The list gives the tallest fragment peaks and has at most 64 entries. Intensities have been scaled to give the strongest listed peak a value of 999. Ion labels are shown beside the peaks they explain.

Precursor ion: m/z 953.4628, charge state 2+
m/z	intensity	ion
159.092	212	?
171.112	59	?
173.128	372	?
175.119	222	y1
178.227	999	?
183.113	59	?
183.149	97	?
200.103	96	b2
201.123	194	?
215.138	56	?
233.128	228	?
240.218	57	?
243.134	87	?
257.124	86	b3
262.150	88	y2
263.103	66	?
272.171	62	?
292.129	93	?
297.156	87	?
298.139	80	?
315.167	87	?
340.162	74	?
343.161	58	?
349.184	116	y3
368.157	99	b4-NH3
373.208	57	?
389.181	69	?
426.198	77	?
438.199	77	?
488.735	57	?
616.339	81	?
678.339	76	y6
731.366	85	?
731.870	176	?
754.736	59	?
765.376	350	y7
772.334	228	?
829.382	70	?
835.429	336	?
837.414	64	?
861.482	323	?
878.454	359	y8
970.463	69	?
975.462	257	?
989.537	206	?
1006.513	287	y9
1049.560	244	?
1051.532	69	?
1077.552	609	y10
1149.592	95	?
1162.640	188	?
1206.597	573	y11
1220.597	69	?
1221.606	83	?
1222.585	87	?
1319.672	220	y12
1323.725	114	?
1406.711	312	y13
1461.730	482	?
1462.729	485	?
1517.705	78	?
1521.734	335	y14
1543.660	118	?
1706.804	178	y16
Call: AQGQDSLEAQLSSLESSR 99%
Modifications: none | Molecular formula: C76H128N24O33 | Theoretical neutral mass: 1904.9076 Da | Intensity explained: 35% | Cleavages seen: 14 of 17 | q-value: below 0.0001 | Species: Mus musculus | Measured neutral mass: 1904.911 Da

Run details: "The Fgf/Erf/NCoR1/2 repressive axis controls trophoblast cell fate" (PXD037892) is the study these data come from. Sample source (organism): Mus musculus. Sample details: strain: TSGFP trophoblast stem cell line; material: trophoblast stem cells; genotype: Tbl1x-3xFlag overexpression; treatment: PD0325901; dose: 3 µM; extract: anti-FLAG co-immunoprecipitation of nuclear extract, on-bead digest; method: Orbitrap Fusion Lumos. Enzyme used for proteolysis: trypsin. Fragment ions were generated by HCD.